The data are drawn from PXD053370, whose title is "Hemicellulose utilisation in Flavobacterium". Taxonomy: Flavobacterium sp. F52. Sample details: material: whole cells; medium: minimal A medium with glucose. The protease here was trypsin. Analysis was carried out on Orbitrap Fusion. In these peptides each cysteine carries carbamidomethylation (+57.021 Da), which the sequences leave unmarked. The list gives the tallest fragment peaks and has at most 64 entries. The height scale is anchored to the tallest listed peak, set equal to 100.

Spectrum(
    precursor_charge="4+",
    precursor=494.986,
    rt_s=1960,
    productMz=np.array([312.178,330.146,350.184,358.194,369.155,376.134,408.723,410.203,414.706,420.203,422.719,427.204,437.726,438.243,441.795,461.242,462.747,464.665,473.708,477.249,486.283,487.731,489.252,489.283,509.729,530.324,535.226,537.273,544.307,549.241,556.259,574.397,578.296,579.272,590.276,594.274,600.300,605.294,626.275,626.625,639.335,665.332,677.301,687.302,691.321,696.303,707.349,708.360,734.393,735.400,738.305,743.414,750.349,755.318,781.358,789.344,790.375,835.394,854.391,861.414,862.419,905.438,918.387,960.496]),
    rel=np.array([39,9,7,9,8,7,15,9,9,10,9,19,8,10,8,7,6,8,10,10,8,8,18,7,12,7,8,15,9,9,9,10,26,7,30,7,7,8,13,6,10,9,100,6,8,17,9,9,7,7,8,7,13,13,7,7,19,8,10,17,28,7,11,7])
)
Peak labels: 312.178 -> y2 | 330.146 -> y5-H2O++ | 376.134 -> int. PMM(ox) | 427.204 -> y3 | 461.242 -> b4-H2O | 590.276 -> y4 | 594.274 -> b10++ | 626.625 -> y15+++ | 677.301 -> y5 | 707.349 -> b6 | 790.375 -> y6 | 854.391 -> b7 | 861.414 -> y7 | 960.496 -> y8
Peptide: VEIHPMM(ox)YVALSYDHR
How sure: 80%
Could also be: VEIHPM(ox)MYVALSYDHR (20%)
Observed mass: 1975.915 Da